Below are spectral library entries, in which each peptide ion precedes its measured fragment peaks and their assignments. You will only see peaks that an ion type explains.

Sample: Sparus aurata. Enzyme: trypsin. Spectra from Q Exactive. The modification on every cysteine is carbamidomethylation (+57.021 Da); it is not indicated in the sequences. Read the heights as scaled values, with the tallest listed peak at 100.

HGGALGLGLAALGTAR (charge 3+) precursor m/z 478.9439
110.071/10 (imm H)
112.086/2 (imm R-NH3)
115.086/5 (AA-CO internal)
143.081/4 (AA internal)
143.117/9 (LG-CO internal)
157.132/11 (AL-CO internal)
158.091/4 (y1-NH3)
159.075/2 (GT internal)
171.112/8 (LG internal)
175.118/16 (y1)
185.127/6 (AL internal)
195.086/5 (b2)
229.128/6 (y2-NH3)
242.148/5 (GAL internal)
246.154/3 (y2)
247.128/2 (b6++)
250.151/1 (y5-H2O++)
252.107/3 (b3)
256.164/2 (LAA internal)
259.156/3 (y5++)
295.149/2 (a4)
303.669/8 (b7++)
313.185/2 (GLAA internal)
323.144/8 (b4)
330.175/2 (y3-NH3)
332.180/16 (b8++)
347.201/7 (y3)
386.212/4 (y4-H2O)
387.196/5 (y4-NH3)
388.721/13 (b9++)
404.222/78 (y4)
408.232/2 (a5)
424.239/6 (b10++)
436.227/7 (b5)
465.253/4 (a6)
475.238/4 (b6-H2O)
493.248/41 (b6)
499.295/2 (y5-H2O)
500.276/2 (y5-NH3)
517.306/46 (y5)
570.332/2 (y6-H2O)
578.337/5 (a7)
588.343/54 (y6)
606.331/11 (b7)
635.358/8 (a8)
641.369/2 (y7-H2O)
645.342/8 (b8-H2O)
659.379/56 (y7)
663.352/100 (b8)
748.441/6 (a9)
772.462/5 (y8)
776.435/20 (b9)
829.482/10 (y9)
847.472/9 (b10)
918.509/11 (b11)
Reliability: 0.99

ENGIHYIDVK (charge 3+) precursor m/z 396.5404
84.045/71 (imm E-H2O)
84.081/42 (imm K-NH3)
86.097/100 (imm L/I)
87.056/7 (imm N)
88.040/11 (imm D)
102.055/21 (a1)
110.071/57 (imm H)
129.102/62 (y1-H2O)
130.086/48 (y1-NH3)
136.075/56 (imm Y)
147.112/97 (y1)
172.071/8 (NG internal)
226.082/10 (b2-H2O)
228.170/7 (y2-H2O)
246.180/67 (y2)
273.134/6 (HY-CO internal)
283.103/8 (b3-H2O)
301.129/12 (HY internal)
308.171/9 (GIH internal)
361.207/12 (y3)
387.709/6 (y6++)
392.180/5 (YID internal)
471.234/7 (GIHY internal)
474.291/4 (y4)
529.239/16 (HYID internal)
637.353/7 (y5)
Reliability: 0.99

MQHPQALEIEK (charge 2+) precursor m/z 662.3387
101.071/31 (imm Q)
102.055/17 (imm E)
104.053/28 (imm M)
110.071/100 (imm H)
129.102/42 (y1-H2O)
130.086/35 (y1-NH3)
147.112/59 (y1)
226.117/12 (PQ internal)
235.118/9 (HP internal)
258.143/24 (y2-H2O)
260.105/9 (b2)
276.154/15 (y2)
297.154/13 (PQA internal)
379.153/15 (b3-H2O)
389.238/9 (y3)
397.163/68 (b3)
410.237/9 (PQAL internal)
464.258/10 (y8++)
518.279/9 (y4)
523.782/20 (y9-H2O++)
532.787/39 (y9++)
539.280/24 (PQALE internal)
652.362/11 (PQALEI internal)
702.401/9 (y6)
806.392/7 (b7)
830.461/6 (y7)
927.509/84 (y8)
935.436/24 (b8)
1048.519/9 (b9)
1064.564/11 (y9)
Reliability: 0.99

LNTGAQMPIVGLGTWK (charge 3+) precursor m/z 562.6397
129.065/11 (GA internal)
129.102/40 (y1-H2O)
130.086/22 (y1-NH3)
143.117/15 (GL-CO internal)
147.112/34 (y1)
159.076/11 (TG internal)
159.091/19 (imm W)
171.112/11 (GL internal)
183.148/63 (PI-CO internal)
200.101/6 (AQ internal)
211.107/9 (b2-NH3)
211.143/24 (PI internal)
216.096/9 (NT internal)
228.133/23 (b2)
230.112/8 (TGA internal)
257.123/9 (GAQ internal)
311.170/8 (b3-H2O)
329.179/12 (b3)
333.190/25 (y2)
344.154/8 (NTGA internal)
358.169/12 (TGAQ internal)
367.233/6 (PIVG internal)
434.237/10 (y3)
457.239/8 (b5)
473.248/7 (y4-H2O)
485.786/15 (y9++)
491.258/28 (y4)
567.285/17 (b6-H2O)
568.265/11 (b6-NH3)
585.296/26 (b6)
604.343/18 (y5)
643.354/7 (y6-H2O)
661.362/86 (y6)
698.323/24 (b7-H2O)
699.307/24 (b7-NH3)
716.335/23 (b7)
760.430/100 (y7)
873.511/21 (y8)
970.566/55 (y9)
1101.604/6 (y10)
Reliability: 0.99